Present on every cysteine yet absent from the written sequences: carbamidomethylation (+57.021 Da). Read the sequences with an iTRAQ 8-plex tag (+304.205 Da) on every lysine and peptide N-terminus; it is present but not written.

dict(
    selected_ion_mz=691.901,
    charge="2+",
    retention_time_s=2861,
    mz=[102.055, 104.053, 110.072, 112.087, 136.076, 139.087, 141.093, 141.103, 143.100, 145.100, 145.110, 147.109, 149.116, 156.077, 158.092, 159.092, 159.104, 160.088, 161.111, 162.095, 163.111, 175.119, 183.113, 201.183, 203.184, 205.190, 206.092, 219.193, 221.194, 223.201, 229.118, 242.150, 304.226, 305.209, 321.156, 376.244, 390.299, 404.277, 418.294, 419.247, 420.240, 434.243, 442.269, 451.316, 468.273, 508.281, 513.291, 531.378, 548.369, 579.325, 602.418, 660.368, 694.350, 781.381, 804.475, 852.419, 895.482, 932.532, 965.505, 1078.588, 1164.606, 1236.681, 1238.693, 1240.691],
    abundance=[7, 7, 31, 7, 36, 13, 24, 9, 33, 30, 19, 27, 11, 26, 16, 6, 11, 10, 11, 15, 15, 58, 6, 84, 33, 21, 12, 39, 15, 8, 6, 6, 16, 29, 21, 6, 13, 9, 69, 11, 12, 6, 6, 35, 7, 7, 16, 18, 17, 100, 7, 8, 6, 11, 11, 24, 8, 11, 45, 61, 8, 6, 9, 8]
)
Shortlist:
1. LLASDAGLYR (0.99)
Mods: only the fixed ones | Molecular formula: C55[13C]7H103N16[15N]O18 | Calculated mass: 1381.7872 Da | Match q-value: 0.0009 | Source protein: Versican core protein (VCAN, P13611) | Residues: 120-129 | Taxon: Homo sapiens
Interpreted peaks:
175.12,y1
508.28,y4
579.33,y5
694.35,y6
781.38,y7
852.42,y8
965.51,y9
418.29,b1
531.38,b2
602.42,b3
804.48,b5
932.53,b7
158.09,y1-NH3
321.16,y2-NH3
434.24,y3-NH3
390.30,a1
242.15,int(AGL)
112.09,imm(R-NH3)
136.08,imm(Y)

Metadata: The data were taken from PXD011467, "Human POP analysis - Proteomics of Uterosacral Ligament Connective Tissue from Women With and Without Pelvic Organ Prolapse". Organism(s): Homo sapiens. Experimental condition: material: uterosacral ligament connective tissue. Digestion: trypsin. Instrument used: Q Exactive.